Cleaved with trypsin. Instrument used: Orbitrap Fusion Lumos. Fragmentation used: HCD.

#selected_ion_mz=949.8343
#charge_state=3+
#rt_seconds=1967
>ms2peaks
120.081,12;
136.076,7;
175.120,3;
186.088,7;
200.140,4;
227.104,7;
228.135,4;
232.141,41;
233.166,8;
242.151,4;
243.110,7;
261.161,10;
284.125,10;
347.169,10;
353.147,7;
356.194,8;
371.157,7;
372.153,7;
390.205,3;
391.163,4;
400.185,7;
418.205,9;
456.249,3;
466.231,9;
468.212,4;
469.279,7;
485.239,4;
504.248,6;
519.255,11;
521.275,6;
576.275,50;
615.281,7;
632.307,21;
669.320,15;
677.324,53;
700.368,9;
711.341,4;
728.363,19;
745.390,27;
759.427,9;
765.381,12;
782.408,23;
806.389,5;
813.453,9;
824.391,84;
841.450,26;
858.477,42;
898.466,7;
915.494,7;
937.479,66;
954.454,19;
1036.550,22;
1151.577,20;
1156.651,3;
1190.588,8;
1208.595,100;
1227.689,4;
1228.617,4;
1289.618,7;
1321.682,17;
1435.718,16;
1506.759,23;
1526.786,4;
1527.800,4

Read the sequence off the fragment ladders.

The neutral mass calculated from the precursor m/z 949.8343 and charge 3+ is 2846.481 Da.

In the y series, reading runs from the C-terminus and begins at water plus a proton (19.018):
y1 175.120: +156.102 = R
y2 232.141: +57.021 = G
y3 347.169: +115.028 = D
y4 418.205: +71.036 = A
y5 519.255: +101.050 = T
y6 576.275: +57.020 = G
y7 677.324: +101.049 = T
y8 824.391: +147.067 = F
y9 937.479: +113.088 = L/I
y10 1036.550: +99.071 = V
y11 1151.577: +115.027 = D
y12 1208.595: +57.018 = G
y13 1321.682: +113.087 = L/I
y14 1435.718: +114.036 = N
y15 1506.759: +71.041 = A
Spacing between the final y ion and MH+: 1340.73 = a gap that this step does not resolve

Here is the b series, read from the N-terminus and starting from a proton (1.007):
b2 261.161: +260.154 = a gap (could be F + L/I, in either order)
b3 390.205: +129.044 = E
b4 504.248: +114.043 = N
b5 632.307: +128.059 = Q
b6 745.390: +113.083 = L/I
b7 858.477: +113.087 = L/I
b8 915.494: +57.017 = G
b(n) 1228.617: +313.123 = a gap that this step does not resolve
b(n) 1526.786: +298.169 = a gap that this step does not resolve

Given the precursor mass, the b ion at 1228.617 and the y ion at 1506.759 break bonds that are 113.12 apart: L/I

Partial sequence: (260.154 Da)ENQLLG(313.123 Da)LANLGDVLFTGTADGR. Mass does not tell L from I, so L stands for either.

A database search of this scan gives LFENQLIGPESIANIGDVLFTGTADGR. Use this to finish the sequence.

The gap of 260.154 is LF, calculated 260.152.
The gap of 313.123 is PES, calculated 313.127.
Peptide mass: 2846.445 Da (calculated).

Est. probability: 0.90
Annotated peaks:
| m/z | ion |
|---|---|
| 120.081 | F immonium |
| 175.120 | y1 |
| 186.088 | internal AN |
| 200.140 | internal NI-CO |
| 227.104 | internal PE |
| 228.135 | internal NI |
| 232.141 | y2 |
| 233.166 | a2 |
| 242.151 | internal QL |
| 243.110 | internal NQ |
| 261.161 | b2 |
| 284.125 | internal GPE |
| 347.169 | y3 |
| 356.194 | internal NQL |
| 371.157 | internal GPES |
| 372.153 | internal ENQ |
| 390.205 | b3 |
| 391.163 | internal FEN |
| 400.185 | internal NIGD |
| 418.205 | y4 |
| 469.279 | internal NQLI |
| 485.239 | internal ENQL |
| 504.248 | b4 |
| 519.255 | y5 |
| 576.275 | y6 |
| 615.281 | b5-NH3 |
| 632.307 | b5 |
| 677.324 | y7 |
| 728.363 | b6-NH3 |
| 745.390 | b6 |
| 806.389 | y8-H2O |
| 824.391 | y8 |
| 841.450 | b7-NH3 |
| 858.477 | b7 |
| 898.466 | b8-NH3 |
| 915.494 | b8 |
| 937.479 | y9 |
| 1036.550 | y10 |
| 1151.577 | y11 |
| 1190.588 | y12-H2O |
| 1208.595 | y12 |
| 1228.617 | b11 |
| 1321.682 | y13 |
| 1435.718 | y14 |
| 1506.759 | y15 |
| 1526.786 | b14 |
| 1527.800 | b14 13C |